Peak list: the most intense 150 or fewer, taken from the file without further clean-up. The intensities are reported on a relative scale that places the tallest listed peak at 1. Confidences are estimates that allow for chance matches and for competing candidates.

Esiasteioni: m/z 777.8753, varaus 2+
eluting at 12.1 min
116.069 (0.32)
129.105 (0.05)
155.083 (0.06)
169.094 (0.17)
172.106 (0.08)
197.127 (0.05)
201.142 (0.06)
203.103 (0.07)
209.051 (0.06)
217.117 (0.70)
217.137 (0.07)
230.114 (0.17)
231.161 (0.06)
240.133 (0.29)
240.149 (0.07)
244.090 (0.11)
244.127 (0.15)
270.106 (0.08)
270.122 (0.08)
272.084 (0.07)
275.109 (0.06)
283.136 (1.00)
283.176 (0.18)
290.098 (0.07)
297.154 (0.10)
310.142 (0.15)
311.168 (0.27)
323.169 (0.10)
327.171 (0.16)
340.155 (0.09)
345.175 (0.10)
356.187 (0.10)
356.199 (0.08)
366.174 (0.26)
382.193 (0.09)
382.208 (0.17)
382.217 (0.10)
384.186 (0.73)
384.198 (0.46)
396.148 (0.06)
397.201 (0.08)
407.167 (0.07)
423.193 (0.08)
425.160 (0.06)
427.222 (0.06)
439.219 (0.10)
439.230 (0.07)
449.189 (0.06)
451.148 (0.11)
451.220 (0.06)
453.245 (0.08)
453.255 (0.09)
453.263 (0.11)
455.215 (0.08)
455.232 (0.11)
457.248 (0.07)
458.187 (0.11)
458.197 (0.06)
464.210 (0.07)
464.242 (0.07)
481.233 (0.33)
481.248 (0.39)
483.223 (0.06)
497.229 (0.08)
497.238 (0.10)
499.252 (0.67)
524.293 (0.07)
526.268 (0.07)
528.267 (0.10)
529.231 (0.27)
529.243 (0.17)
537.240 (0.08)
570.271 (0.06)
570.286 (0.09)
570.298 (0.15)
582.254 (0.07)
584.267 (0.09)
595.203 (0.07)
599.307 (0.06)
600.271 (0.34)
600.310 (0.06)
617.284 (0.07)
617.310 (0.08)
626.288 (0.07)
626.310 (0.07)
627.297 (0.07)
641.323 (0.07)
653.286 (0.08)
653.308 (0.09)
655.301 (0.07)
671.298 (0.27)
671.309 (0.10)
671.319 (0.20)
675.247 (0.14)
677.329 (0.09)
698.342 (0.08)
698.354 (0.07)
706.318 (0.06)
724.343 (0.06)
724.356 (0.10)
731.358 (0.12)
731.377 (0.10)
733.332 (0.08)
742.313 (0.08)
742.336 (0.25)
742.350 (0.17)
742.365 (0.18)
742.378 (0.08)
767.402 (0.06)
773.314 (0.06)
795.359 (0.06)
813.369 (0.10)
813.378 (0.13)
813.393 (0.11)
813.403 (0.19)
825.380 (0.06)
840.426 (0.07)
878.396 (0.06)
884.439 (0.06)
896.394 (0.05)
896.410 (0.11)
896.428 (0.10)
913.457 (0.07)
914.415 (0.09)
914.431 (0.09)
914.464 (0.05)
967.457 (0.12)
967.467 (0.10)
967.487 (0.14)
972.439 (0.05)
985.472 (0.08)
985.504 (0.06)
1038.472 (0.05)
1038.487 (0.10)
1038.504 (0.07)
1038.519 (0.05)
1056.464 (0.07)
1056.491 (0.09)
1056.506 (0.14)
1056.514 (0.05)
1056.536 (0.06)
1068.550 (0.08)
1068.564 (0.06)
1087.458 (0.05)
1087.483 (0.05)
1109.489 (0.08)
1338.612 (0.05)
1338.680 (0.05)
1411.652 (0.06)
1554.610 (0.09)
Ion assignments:
116.07: y1 +P
217.12: y2 +T
345.18: y3 +Q
499.25: y5 +PG
570.29: y6 +A
641.32: y7 +A
742.38: y8 +T
813.40: y9 +A
884.44: y10 +A
290.10: b3 +SSD
458.19: b5 +PA
529.23: b6 +A
600.27: b7 +A
671.30: b8 +A
742.34: b9 +A
813.38: b10 +A
914.42: b11 +T
985.47: b12 +A
1056.49: b13 +A
1338.61: b16 +PGQ
327.17: y3-H2O
384.19: y4-H2O
481.25: y5-H2O
724.36: y8-H2O
272.08: b3-H2O
582.25: b7-H2O
653.29: b8-H2O
795.36: b10-H2O
896.41: b11-H2O
967.46: b12-H2O
1038.49: b13-H2O
240.13: int PAA
244.13: int AAT
297.15: int AAPG
311.17: int PAAA
382.21: int PAAAA
453.25: int PAAAAA
Sequences that fit:
1) SSDPAAAAAATAAPGQTP | 0.99
Modifications: none; Intensity explained: 39%; Source protein: Eukaryotic translation initiation factor 3 subunit F (EIF3F, O00303); Species: Homo sapiens; Observed mass: 1553.736 Da; Order not shown by the fragments: S1-D3, P4-A5, P14-G15

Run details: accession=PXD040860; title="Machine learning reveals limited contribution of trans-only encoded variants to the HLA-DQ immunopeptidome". Sample source (organism): Homo sapiens. Sample conditions: run type: fraction series; strain: IHW09090; material: HLA-homozygous B lymphoblastoid cells; medium: RPMI with 15% fetal bovine serum and sodium pyruvate; extract: HLA-DQ-bound peptides (SPVL3 antibody affinity eluate); fraction: RP-HPLC fraction 17. Undigested sample; no protease applied. Mass spectrometer: TripleTOF 5600.